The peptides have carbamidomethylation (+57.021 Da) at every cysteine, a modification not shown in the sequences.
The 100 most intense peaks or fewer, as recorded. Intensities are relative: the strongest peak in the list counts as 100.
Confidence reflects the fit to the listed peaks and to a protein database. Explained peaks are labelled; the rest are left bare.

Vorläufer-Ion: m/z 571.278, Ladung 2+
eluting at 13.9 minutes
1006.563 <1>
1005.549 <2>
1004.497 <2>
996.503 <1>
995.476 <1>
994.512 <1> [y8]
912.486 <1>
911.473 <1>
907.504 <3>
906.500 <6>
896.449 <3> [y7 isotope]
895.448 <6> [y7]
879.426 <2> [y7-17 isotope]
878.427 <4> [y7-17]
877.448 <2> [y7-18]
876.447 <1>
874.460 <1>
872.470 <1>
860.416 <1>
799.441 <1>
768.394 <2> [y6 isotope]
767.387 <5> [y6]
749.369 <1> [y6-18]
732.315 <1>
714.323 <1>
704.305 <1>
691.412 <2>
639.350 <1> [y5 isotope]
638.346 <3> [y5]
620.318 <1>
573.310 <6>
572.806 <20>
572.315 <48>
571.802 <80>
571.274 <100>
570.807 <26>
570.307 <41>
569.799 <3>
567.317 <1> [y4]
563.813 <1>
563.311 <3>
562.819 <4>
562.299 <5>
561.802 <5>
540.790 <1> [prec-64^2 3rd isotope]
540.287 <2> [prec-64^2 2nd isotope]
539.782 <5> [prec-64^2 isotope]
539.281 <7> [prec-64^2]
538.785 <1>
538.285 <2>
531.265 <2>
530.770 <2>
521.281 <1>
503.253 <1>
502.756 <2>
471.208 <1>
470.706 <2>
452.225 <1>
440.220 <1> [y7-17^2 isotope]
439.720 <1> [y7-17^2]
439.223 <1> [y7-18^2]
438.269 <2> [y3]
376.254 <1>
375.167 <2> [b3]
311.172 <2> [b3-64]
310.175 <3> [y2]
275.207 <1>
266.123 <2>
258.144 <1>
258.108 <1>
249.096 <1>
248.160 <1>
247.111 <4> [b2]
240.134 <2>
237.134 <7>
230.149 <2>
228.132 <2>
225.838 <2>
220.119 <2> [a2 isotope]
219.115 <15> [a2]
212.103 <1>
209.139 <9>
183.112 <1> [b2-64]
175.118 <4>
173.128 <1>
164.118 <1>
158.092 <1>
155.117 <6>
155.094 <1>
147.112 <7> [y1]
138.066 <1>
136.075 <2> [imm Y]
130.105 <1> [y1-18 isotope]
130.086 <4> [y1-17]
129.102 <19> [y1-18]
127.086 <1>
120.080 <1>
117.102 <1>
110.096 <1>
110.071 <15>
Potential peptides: {"M[+15.9949]VQEAEKYK": 0.99}
PTMs: oxidation on M1; Chemical formula: C49H80N12O17S; Explained intensity: 20%; Backbone bonds with an ion: 8 of 8; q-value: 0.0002

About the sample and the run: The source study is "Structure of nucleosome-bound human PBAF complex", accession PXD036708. Organism: Homo sapiens. Conditions of this sample: strain: Expi293F; material: purified recombinant PBAF complex bound to acetylated nucleosome; treatment: DSS cross-linking with ADP-BeF3. Proteolysis was carried out with trypsin. These are HCD spectra acquired on Q Exactive.